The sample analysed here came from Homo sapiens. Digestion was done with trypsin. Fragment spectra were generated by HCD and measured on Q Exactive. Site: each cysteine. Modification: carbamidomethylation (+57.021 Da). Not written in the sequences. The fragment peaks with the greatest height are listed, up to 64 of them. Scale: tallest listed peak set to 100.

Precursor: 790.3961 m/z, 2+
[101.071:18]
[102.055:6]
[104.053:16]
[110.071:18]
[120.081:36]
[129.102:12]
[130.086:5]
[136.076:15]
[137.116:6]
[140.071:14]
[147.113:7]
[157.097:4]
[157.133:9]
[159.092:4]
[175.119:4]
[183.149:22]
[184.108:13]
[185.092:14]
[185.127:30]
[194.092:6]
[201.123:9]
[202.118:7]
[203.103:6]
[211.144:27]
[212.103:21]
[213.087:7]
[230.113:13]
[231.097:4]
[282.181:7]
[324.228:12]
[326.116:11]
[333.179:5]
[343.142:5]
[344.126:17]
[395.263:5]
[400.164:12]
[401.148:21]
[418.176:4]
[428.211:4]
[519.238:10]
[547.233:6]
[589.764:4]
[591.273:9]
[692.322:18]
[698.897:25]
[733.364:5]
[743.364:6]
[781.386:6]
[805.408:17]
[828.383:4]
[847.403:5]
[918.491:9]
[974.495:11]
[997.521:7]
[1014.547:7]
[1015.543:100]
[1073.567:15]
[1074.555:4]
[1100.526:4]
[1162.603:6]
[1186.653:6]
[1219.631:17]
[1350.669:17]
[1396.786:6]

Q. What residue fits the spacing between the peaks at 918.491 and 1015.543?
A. Gap of 97.052 observed, consistent with residue mass 97.053 for proline (P).

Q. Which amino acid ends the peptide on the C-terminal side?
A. Arginine, symbol R.

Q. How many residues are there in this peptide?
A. Residue count: 13.

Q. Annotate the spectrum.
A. 185.127 [y(1)], 428.211 [y(3)], 591.273 [y(4)], 692.322 [y(5)], 805.408 [y(6)], 918.491 [y(7)], 1015.543 [y(8)], 1162.603 [y(9)], 1219.631 [y(10)], 1350.669 [y(11)], 230.113 [b(2)], 418.176 [b(4)], 997.521 [y(8)-H2O], 212.103 [b(2)-H2O], 213.087 [b(2)-NH3], 343.142 [b(3)-H2O], 344.126 [b(3)-NH3], 400.164 [b(4)-H2O], 401.148 [b(4)-NH3], 547.233 [b(5)-H2O], 101.071 [a(1)], 202.118 [a(2)], 781.386 [prec-H2O++], 183.149 [internal PL-CO], 211.144 [internal PL], 324.228 [internal PLL], 104.053 [imm(M)], 120.081 [imm(F)], 136.076 [imm(Y)]

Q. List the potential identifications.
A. QTMGFPLLTYQDR[Label:13C(6)15N(4)] (firm, 99%)

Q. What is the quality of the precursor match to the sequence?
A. The error is +2.3 ppm relative to the theoretical m/z of 790.3943.

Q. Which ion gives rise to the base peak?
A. What appears at m/z 1015.543 is y(8), namely the last 8 residues (PLLTYQDR), charge 1+.